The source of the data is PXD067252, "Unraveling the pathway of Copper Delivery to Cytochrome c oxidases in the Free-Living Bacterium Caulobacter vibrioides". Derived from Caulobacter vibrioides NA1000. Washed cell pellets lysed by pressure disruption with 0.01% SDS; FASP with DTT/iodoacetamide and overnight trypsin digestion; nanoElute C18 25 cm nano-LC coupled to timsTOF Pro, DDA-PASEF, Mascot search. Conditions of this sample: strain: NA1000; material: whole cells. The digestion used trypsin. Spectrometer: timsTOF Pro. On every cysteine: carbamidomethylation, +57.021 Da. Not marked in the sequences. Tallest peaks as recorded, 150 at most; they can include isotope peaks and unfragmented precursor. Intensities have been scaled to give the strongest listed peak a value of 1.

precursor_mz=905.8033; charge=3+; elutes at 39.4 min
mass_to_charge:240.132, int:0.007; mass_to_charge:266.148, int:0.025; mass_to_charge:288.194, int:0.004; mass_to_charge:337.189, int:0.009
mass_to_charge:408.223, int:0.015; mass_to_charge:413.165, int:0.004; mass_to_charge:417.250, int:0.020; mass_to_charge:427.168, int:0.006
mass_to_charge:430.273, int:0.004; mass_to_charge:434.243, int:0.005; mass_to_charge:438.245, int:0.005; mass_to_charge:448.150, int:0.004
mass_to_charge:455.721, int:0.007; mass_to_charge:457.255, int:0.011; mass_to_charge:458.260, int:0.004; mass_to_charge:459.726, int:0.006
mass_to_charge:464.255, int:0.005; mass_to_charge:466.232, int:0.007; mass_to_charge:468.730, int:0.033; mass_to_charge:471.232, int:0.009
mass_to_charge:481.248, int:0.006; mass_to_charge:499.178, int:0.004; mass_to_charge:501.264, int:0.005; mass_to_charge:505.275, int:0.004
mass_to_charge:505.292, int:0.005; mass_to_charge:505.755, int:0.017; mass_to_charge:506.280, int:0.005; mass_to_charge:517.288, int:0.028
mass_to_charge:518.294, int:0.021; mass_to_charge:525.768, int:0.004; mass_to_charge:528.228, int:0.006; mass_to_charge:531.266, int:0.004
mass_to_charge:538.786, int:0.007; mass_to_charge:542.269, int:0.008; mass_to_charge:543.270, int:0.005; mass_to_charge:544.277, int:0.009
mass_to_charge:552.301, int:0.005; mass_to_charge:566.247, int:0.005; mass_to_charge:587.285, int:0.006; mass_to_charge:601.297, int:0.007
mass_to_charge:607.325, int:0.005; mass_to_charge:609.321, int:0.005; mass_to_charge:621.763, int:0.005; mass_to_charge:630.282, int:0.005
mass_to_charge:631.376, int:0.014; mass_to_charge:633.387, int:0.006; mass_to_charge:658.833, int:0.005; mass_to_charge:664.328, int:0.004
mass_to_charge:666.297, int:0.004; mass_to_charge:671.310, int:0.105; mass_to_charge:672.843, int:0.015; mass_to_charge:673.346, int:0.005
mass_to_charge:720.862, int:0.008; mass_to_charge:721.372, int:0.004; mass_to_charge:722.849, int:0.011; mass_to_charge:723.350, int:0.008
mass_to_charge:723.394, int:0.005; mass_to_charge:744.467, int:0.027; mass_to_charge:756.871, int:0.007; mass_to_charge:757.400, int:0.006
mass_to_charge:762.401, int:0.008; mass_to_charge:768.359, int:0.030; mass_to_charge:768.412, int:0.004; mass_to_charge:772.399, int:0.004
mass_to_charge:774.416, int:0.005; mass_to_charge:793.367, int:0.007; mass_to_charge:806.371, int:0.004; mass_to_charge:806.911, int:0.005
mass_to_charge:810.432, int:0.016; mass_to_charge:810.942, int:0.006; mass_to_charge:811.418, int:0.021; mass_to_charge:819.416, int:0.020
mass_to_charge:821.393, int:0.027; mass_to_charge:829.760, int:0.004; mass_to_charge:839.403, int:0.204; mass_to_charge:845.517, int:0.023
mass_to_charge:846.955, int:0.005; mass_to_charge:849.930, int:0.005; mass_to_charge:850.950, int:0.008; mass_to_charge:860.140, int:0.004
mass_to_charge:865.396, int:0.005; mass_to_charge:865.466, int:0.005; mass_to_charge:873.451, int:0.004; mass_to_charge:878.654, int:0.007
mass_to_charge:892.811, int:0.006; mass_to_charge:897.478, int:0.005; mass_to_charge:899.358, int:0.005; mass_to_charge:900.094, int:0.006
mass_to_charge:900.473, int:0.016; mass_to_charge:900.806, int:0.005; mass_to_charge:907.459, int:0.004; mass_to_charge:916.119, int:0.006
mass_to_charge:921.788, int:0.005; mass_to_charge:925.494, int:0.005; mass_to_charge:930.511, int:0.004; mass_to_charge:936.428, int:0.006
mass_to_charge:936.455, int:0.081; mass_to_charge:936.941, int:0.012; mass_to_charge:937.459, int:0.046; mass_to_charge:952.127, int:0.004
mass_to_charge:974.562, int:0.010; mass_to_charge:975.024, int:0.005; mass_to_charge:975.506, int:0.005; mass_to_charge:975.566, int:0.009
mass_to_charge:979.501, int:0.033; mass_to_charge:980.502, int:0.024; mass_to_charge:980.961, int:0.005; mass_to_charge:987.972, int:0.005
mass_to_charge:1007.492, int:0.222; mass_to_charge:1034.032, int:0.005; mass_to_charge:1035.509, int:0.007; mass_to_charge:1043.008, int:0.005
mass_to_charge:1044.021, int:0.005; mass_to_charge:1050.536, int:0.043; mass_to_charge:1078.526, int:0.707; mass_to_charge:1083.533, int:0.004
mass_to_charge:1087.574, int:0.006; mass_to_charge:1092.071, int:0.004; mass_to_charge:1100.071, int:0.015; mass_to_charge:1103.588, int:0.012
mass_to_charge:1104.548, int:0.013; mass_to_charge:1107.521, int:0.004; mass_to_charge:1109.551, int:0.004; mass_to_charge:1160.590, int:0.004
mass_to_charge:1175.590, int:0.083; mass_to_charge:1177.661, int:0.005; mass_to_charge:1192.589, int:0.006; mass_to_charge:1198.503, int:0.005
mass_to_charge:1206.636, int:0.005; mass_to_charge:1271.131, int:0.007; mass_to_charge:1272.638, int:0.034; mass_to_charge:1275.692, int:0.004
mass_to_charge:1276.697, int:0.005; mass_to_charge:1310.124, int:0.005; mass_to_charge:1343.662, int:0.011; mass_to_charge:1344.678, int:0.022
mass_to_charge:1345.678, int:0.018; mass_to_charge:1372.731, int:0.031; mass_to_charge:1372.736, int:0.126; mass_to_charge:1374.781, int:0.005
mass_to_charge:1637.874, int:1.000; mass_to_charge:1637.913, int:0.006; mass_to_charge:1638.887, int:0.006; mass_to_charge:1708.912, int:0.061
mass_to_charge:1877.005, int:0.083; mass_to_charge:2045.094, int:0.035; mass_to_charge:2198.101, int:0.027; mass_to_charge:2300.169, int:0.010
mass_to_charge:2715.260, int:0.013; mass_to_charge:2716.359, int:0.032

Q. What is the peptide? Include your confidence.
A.
  RQDAAEPAPAAPPAPTAEETLLTEIR (firm)

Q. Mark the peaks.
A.
1637.874	y15
1078.526	b11
1007.492	b10
839.403	b8
671.310	b6
1877.005	y18
1175.590	b12
936.455	b9
1708.912	y16
937.459	b9 isotope
1050.536	a11
2045.094	y20
1272.638	b13
468.730	b9++
979.501	a10
1372.731	y12
768.359	b7
744.467	y6
821.393	b8-H2O
2198.101	b22
266.148	int. PAP
980.502	a10 isotope
845.517	y7
417.250	y3
810.432	y15-H2O++
408.223	int. PAPAA
631.376	y5
1103.588	y9
1343.662	b14
974.562	y8
975.566	y8 isotope
471.232	b4
337.189	int. PAPA
542.269	b5
720.862	b15++
762.401	y14-NH3++
1271.131	b25++
1638.887	y15 isotope
1087.574	y21++
528.228	int. PTAEE
459.726	b9-H2O++
1276.697	y11 isotope
543.270	b5 isotope
552.301	y9++
501.264	y4-NH3
1043.008	b21++
434.243	int. PAAPP
806.911	b17++
1275.692	y11
505.275	int. PAPAAP

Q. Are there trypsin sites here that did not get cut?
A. The peptide has 1, after R1.